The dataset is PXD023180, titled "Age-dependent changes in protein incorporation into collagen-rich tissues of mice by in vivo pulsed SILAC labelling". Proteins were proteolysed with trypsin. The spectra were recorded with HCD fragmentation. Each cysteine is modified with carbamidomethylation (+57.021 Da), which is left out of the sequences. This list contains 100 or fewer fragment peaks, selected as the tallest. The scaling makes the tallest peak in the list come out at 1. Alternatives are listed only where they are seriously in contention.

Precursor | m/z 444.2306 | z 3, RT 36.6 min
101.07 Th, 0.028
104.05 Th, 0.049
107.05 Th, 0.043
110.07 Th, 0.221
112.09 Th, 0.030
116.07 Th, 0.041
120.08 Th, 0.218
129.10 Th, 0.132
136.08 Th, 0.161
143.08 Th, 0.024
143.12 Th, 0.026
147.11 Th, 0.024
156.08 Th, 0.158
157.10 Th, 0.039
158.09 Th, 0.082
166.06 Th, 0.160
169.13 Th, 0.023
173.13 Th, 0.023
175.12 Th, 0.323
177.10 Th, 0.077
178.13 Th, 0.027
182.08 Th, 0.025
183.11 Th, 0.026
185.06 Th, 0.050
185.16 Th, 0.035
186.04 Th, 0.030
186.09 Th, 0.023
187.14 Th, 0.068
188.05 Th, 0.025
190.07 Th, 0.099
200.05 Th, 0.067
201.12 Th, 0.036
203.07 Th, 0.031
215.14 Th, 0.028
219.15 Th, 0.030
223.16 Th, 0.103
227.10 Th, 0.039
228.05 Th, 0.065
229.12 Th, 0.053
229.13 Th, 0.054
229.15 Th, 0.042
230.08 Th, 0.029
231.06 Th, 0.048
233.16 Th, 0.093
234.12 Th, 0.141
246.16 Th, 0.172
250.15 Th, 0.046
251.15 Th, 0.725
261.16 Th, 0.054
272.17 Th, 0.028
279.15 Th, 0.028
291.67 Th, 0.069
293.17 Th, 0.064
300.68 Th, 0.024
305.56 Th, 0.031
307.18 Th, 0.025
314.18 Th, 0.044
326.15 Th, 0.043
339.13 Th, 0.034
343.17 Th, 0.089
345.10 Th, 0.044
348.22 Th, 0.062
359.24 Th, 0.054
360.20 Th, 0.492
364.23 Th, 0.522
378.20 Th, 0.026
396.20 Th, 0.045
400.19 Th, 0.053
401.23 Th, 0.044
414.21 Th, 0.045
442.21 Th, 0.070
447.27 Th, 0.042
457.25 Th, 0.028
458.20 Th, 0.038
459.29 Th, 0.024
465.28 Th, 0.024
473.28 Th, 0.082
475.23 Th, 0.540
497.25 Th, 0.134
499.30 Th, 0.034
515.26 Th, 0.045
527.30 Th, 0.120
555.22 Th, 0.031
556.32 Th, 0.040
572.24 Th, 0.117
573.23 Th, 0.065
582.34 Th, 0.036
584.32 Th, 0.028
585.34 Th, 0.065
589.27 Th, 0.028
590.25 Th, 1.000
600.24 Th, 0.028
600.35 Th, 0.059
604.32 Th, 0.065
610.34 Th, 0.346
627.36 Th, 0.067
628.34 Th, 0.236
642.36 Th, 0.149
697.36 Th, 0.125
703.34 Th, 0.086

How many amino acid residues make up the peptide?
Its length is 11 residues.

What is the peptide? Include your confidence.
IHLYTLN[Deamidated]DNAR
Confidence: almost certain

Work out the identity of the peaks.
590.25	y5
251.15	b2
475.23	y4
364.23	b3
360.20	y3
610.34	b5-H2O
175.12	y1
628.34	b5
110.07	Imm-H
246.16	y2
136.08	Imm-Y
527.30	b4
572.24	y5-H2O
223.16	a2
343.17	y3-NH3
703.34	y6
158.09	y1-NH3
187.14	internal TL-CO
573.23	y5-NH3
600.35	a5
229.13	y2-NH3
229.12	internal LN[Deamidated]
231.06	internal N[Deamidated]D
515.26	internal HLYT
414.21	internal HLY
345.10	internal N[Deamidated]DN
458.20	y4-NH3
201.12	internal LN[Deamidated]-CO
499.30	a4
203.07	internal N[Deamidated]D-CO
112.09	Imm-R-NH3
230.08	internal DN
215.14	internal TL
378.20	internal LYT
186.09	internal NA